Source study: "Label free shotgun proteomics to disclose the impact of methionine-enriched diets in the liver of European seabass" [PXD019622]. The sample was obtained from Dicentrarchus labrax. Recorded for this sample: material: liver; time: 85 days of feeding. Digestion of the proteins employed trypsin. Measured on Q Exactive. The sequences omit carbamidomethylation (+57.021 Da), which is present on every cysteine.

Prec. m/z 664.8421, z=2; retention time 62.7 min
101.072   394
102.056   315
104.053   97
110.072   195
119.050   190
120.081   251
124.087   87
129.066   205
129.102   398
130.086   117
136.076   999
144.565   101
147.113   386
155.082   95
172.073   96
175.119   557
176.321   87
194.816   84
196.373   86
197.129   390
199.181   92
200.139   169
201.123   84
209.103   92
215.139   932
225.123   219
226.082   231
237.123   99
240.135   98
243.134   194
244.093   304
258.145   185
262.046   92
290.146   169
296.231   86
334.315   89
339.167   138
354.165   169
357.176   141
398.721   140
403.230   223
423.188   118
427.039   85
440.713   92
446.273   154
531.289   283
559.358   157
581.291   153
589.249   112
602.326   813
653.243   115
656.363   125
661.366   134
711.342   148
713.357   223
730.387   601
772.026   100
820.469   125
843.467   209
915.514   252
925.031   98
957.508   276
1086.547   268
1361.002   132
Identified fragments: {"215.139": "a2", "602.326": "y5", "730.387": "y6", "175.119": "y1", "101.072": "Imm-Q", "102.056": "a1", "244.093": "EN internal", "531.289": "y4", "957.508": "y8", "1086.547": "y9", "226.082": "EN-H2O internal", "713.357": "y6-NH3", "403.230": "y3", "225.123": "b2-H2O", "843.467": "y7", "243.134": "b2", "354.165": "b3-H2O", "290.146": "y2", "581.291": "b5-H2O", "357.176": "IEN internal", "339.167": "IEN-H2O internal"}
Best match: EIENLQAQLDR 0.99
Chemical formula: C55H93N17O21
Theoretical neutral mass: 1327.6732 Da
Matched intensity: 49%
Bond coverage: 9 of 10
Source protein: RILP-like protein 2 (rilp, A0A8P4KMD3)
Organism: Dicentrarchus labrax
Order taken from the database: E1-I2